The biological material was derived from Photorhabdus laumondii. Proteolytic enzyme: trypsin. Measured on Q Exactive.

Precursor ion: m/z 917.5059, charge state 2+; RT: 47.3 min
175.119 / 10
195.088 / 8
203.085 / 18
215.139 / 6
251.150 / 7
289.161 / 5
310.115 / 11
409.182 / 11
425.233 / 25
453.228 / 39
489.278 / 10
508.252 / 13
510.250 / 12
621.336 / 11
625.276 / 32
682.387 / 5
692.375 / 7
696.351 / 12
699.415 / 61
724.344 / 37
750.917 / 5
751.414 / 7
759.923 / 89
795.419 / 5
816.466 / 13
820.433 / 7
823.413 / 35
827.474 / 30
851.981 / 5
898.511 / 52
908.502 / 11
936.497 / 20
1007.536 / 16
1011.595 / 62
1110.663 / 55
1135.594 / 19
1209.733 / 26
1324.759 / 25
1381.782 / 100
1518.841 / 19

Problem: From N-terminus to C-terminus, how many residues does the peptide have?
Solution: Residues: 17.

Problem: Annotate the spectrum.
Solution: y1+ at 175.119, y2+ at 289.161, y4+ at 489.278, y6+ at 699.415, y7+ at 827.474, y8+ at 898.511, y9+ at 1011.595, y10+ at 1110.663, y11+ at 1209.733, y12+ at 1324.759, y13+ at 1381.782, y14+ at 1518.841, y14++ at 759.923, y15++ at 816.466, y16++ at 851.981, b2+ at 203.085, b4+ at 453.228, b5+ at 510.250, b6+ at 625.276, b7+ at 724.344, b8+ at 823.413, b9+ at 936.497, b10+ at 1007.536, b11+ at 1135.594, y6-NH3+ at 682.387, y14-H2O++ at 750.917, y14-NH3++ at 751.414, a4+ at 425.233, a7+ at 696.351, a8+ at 795.419, prec-H2O++ at 908.502, internal-HG at 195.088, internal-IH at 251.150, internal-HGD at 310.115, internal-HGDV at 409.182

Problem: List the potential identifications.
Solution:
  MAIHGDVVLAQPLSLNR | almost certain, 99%

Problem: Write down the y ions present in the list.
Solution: y1, y2, y4, y6, y7, y8, y9, y10, y11, y12, y13, y14, y15 and y16.

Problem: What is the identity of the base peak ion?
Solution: The ion observed at m/z 1381.782 is y13+. It represents the last 13 residues (GDVVLAQPLSLNR), charge 1+.

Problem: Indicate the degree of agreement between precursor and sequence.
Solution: theoretical_mz=917.5038; error=+2.3 ppm.